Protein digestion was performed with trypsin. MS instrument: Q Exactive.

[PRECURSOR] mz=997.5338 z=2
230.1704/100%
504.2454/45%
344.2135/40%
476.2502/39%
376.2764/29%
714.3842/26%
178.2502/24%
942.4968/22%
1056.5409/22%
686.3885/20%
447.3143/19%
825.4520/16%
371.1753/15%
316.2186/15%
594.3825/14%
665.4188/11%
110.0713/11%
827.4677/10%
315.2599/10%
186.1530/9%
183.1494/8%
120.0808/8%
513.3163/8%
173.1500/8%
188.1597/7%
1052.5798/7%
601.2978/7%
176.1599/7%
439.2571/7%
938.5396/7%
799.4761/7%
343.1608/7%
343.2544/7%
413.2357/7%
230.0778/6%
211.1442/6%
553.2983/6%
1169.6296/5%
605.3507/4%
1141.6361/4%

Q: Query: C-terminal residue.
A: K, that is, lysine.

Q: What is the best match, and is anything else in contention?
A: (tmt)-NC(cam)PLIDNIC(cam)AFAK(tmt)
Posterior probability: 99%

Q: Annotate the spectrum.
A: [(120.08, "imm. F"), (183.15, "internal PL-CO"), (211.14, "internal PL"), (230.08, "internal DN"), (230.17, "cleaved tag"), (316.22, "a1"), (343.16, "internal IDN"), (344.21, "b1"), (371.18, "internal C(cam)PL"), (376.28, "y1"), (439.26, "internal PLID"), (447.31, "y2"), (476.25, "a2"), (504.25, "b2"), (553.30, "internal PLIDN"), (594.38, "y3"), (601.30, "b3"), (665.42, "y4"), (686.39, "a4"), (714.38, "b4"), (799.48, "a5"), (825.45, "y5"), (827.47, "b5"), (938.54, "y6"), (942.50, "b6"), (1052.58, "y7"), (1056.54, "b7"), (1169.63, "b8")]

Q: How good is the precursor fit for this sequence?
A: Since the calculated m/z is 997.5338, the error works out to 0.0 ppm.

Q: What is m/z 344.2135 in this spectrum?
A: The peak at m/z 344.2135 belongs to b1, i.e. the first residue (N), charge 1+.

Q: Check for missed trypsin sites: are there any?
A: It has none.

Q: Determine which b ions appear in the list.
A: b1, b2, b3, b4, b5, b6, b7 and b8.